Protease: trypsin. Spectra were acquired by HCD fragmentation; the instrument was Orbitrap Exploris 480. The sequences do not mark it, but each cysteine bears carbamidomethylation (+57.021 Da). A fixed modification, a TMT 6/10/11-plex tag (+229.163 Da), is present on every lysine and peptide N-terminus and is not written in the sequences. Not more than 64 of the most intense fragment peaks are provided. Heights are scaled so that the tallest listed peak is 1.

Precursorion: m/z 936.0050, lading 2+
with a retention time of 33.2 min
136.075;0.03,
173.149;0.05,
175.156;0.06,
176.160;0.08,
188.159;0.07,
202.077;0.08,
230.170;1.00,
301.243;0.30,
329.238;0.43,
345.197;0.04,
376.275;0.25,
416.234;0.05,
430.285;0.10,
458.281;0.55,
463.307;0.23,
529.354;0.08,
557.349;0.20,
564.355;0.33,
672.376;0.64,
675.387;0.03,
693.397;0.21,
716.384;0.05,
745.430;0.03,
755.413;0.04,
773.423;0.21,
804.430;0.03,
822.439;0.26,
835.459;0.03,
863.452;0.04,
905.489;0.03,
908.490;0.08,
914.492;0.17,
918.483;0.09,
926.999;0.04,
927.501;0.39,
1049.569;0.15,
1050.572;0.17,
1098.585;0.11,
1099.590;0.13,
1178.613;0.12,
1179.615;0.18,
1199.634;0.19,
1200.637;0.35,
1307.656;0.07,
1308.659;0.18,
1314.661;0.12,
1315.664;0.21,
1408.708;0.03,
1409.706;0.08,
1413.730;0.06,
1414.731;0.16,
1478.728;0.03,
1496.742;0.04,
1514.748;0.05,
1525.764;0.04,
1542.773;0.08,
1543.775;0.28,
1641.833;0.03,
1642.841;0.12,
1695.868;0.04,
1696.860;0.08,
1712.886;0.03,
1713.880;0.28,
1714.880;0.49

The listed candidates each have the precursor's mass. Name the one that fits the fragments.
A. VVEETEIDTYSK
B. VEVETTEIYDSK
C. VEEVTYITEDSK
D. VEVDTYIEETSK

VEVDTYIEETSK, labeled D. Ion types: b and y; matched: 7 for A, 9 for B, 7 for C and 19 for D.

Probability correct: 99%
Annotation:
| m/z | ion |
|---|---|
| 136.075 | imm(Y) |
| 230.170 | intact tag |
| 301.243 | a1 |
| 329.238 | b1 |
| 376.275 | y1 |
| 430.285 | a2 |
| 458.281 | b2 |
| 463.307 | y2 |
| 529.354 | a3 |
| 557.349 | b3 |
| 564.355 | y3 |
| 672.376 | b4 |
| 675.387 | y4-H2O |
| 693.397 | y4 |
| 745.430 | a5 |
| 755.413 | b5-H2O |
| 773.423 | b5 |
| 804.430 | y5-H2O |
| 822.439 | y5 |
| 918.483 | b6-H2O |
| 926.999 | prec-H2O++ |
| 927.501 | prec-NH3++ |
| 1049.569 | b7 |
| 1050.572 | b7 13C |
| 1098.585 | y7 |
| 1099.590 | y7 13C |
| 1178.613 | b8 |
| 1199.634 | y8 |
| 1307.656 | b9 |
| 1314.661 | y9 |
| 1408.708 | b10 |
| 1413.730 | y10 |
| 1542.773 | y11 |